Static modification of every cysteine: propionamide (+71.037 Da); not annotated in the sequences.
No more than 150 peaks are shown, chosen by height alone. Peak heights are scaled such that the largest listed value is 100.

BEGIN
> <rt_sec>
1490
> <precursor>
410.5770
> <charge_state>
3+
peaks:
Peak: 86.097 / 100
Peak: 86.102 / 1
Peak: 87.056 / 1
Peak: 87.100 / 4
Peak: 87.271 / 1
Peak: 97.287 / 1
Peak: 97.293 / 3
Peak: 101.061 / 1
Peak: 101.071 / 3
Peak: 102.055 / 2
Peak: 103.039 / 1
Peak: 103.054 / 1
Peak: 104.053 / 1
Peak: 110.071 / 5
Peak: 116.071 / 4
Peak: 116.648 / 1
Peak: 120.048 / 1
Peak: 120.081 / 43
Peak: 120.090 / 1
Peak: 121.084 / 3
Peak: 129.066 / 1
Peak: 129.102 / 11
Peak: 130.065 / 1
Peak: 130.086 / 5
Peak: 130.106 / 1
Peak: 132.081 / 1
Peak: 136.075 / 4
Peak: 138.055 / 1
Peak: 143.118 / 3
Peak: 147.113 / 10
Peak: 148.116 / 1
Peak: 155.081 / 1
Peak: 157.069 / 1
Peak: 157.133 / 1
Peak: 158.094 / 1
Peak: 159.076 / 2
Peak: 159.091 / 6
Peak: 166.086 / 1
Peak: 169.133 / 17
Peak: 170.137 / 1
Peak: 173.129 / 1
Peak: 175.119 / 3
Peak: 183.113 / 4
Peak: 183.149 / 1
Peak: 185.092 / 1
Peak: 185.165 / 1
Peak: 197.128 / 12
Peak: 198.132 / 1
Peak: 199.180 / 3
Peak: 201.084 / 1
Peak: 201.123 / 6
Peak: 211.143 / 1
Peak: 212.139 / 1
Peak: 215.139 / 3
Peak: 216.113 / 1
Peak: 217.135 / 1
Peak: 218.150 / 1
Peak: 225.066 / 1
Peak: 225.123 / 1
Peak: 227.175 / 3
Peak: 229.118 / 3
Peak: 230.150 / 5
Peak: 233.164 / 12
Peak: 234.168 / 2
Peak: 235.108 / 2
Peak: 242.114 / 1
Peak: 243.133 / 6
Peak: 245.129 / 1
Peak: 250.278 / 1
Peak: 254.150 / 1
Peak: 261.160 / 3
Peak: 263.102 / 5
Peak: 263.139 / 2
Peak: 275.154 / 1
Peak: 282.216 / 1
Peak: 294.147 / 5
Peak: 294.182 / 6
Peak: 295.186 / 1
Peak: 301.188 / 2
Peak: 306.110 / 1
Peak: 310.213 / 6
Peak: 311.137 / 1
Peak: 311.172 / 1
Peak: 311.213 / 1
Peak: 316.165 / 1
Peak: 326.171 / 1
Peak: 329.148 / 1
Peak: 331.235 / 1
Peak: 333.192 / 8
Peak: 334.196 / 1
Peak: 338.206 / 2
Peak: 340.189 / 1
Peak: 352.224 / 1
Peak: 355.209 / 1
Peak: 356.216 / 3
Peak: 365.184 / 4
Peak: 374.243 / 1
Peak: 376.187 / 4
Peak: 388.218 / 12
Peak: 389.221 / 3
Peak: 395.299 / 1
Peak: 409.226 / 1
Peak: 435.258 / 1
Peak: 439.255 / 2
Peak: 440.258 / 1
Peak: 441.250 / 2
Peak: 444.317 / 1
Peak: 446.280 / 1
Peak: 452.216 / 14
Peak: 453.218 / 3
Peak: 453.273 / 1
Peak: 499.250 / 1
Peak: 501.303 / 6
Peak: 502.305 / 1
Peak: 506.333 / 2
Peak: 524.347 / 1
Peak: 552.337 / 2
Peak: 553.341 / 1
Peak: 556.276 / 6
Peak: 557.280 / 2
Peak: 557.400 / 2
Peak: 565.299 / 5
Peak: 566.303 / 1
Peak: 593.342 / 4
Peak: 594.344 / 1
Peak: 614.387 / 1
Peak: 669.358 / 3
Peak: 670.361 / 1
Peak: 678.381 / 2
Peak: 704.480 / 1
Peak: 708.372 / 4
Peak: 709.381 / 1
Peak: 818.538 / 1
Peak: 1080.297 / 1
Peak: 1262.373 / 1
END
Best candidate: ELLPVLISAM(ox)K
Chance of being right: 0.99
Lower-ranked matches: none close
Modified residues: oxidation on M10
Formula: C56H100N12O16S
Precursor error: -0.8 ppm
Intensity explained: 58%
Bond coverage: 9 of 10
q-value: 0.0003
Organism: Homo sapiens
Precursor neutral mass: 1228.709 Da
Assigned peaks: 86.097 (imm(L/I)), 87.100 (imm(L/I) M+1), 102.055 (a1), 104.053 (imm(M)), 129.102 (y1-H2O), 130.086 (y1-NH3), 130.106 (y1-H2O M+1), 147.113 (y1), 148.116 (y1 M+1), 159.076 (int SA), 169.133 (int PV-CO), 170.137 (int PV-CO M+1), 173.129 (int IS-CO), 183.113 (int IS-H2O), 183.149 (int LP-CO), 197.128 (int PV), 198.132 (int PV M+1), 199.180 (int LL-CO), 201.123 (int IS), 211.143 (int LP), 215.139 (a2), 225.123 (b2-H2O), 227.175 (int LL), 230.150 (y2-CH4SO), 243.133 (b2), 294.147 (y2), 301.188 (y3-CH4SO), 306.110 (int SAM(ox)), 310.213 (int LPV), 338.206 (b3-H2O), 356.216 (b3), 365.184 (y3), 388.218 (y4-CH4SO), 389.221 (y4-CH4SO M+1), 435.258 (b4-H2O), 452.216 (y4), 453.218 (y4 M+1), 453.273 (b4), 501.303 (y5-CH4SO), 502.305 (y5-CH4SO M+1), 524.347 (a5), 552.337 (b5), 553.341 (b5 M+1), 565.299 (y5), 566.303 (y5 M+1), 614.387 (y6-CH4SO), 678.381 (y6)

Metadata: The sample material stems from Homo sapiens. Proteomic profiling of cerebral thrombi retrieved by mechanical thrombectomy from acute ischemic stroke patients with large vessel occlusion, aimed at finding biomarkers of clinical outcome and understanding stroke physiopathology. Thrombus lysates were separated into gel portions (130-40 kDa and 40-15 kDa) and analysed by label-free LC-MS/MS; these runs are the 130-40 kDa portion of six thrombi. Experimental condition: material: cerebral thrombus; clinical group: acute ischemic stroke with large vessel occlusion; treatment: mechanical thrombectomy; extract: gel portion 130-40 kDa, in-gel tryptic digest. The protease used was trypsin. The spectra come from Q Exactive, and fragmentation was by HCD.